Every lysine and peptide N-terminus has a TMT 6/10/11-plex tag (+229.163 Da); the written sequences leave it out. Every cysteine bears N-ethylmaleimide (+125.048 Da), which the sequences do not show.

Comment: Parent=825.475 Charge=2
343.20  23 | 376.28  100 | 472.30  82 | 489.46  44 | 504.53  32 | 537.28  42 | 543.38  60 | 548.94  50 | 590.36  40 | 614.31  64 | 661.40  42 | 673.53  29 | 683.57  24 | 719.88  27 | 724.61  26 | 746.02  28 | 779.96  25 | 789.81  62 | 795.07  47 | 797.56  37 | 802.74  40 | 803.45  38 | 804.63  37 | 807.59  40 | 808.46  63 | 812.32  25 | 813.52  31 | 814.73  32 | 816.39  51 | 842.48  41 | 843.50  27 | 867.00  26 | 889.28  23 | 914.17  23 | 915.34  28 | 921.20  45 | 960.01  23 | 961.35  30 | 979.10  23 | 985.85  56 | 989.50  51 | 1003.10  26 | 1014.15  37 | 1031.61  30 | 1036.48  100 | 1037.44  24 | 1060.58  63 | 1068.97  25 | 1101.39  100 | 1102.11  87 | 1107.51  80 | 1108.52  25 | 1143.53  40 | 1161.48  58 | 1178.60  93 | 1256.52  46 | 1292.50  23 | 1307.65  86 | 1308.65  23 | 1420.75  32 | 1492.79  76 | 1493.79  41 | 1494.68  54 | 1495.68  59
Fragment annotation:
- b1, 343.20
- y1, 376.28
- b2, 472.30
- y2, 489.46
- b3, 543.38
- y3, 590.36
- b4, 614.31
- y4, 661.40
- y5, 808.46
- p-H2O²⁺, 816.39
- b5, 842.48
- b5 iso1, 843.50
- b6, 989.50
- y6, 1036.48
- y6 iso1, 1037.44
- b7, 1060.58
- y7, 1107.51
- y7 iso1, 1108.52
- b8-H2O, 1143.53
- b8, 1161.48
- y8, 1178.60
- y9, 1307.65
- y9 iso1, 1308.65
Best match: IEAACFATIK
Posterior probability: 0.99
Runners-up: none
Theoretical neutral mass: 1648.9264 Da | Bonds covered: 9 of 9 | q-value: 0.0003 | Taxon: Mus musculus | Order taken from the database: none

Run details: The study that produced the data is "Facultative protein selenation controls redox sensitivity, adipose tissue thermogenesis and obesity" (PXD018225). Taxon: Mus musculus. The digest was prepared with trypsin. Note that the data were acquired on LTQ Orbitrap Velos with CID fragmentation. Fragment m/z values are accurate only to about 0.5.